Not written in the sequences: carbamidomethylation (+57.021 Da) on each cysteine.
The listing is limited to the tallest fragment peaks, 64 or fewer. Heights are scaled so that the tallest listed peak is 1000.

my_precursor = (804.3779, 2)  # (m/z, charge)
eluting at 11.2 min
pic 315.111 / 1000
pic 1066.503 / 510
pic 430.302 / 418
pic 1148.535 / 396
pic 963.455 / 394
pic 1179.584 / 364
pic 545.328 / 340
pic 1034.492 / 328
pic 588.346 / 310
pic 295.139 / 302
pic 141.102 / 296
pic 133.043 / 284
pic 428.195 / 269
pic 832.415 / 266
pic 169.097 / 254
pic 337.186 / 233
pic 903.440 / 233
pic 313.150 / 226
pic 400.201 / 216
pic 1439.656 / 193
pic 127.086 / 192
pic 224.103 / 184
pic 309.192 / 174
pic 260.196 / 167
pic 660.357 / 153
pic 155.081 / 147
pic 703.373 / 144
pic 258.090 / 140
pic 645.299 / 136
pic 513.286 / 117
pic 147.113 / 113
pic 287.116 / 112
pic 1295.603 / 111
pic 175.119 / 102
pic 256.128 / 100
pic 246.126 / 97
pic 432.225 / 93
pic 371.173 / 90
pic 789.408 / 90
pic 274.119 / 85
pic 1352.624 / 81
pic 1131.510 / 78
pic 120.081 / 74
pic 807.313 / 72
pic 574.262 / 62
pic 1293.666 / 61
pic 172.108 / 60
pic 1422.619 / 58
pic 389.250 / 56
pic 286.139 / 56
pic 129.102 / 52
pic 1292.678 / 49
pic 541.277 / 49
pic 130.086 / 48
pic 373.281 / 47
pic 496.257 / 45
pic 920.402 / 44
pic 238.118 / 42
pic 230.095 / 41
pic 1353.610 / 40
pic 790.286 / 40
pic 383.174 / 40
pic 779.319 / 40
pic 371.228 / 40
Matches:
1. [Acetyl]-AAMGFNAAEDAQTLR (0.90)
PTMs: acetylation on the N-terminus
Elemental formula: C67H106N20O24S
Monoisotopic mass: 1606.7410 Da
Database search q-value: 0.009
Observed mass: 1606.741 Da
Order not shown by the fragments: A1-A8, A11-Q12, T13-L14
Assigned peaks: {"y1": 175.119, "y3": 389.250, "y5": 588.346, "y6": 703.373, "y7": 832.415, "Imm-F": 120.081}

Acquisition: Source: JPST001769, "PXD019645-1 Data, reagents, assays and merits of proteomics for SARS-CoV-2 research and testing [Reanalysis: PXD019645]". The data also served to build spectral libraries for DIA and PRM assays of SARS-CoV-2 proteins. Proteins were subjected to digestion with trypsin. The mass spectrometer used for acquisition was Orbitrap Fusion Lumos.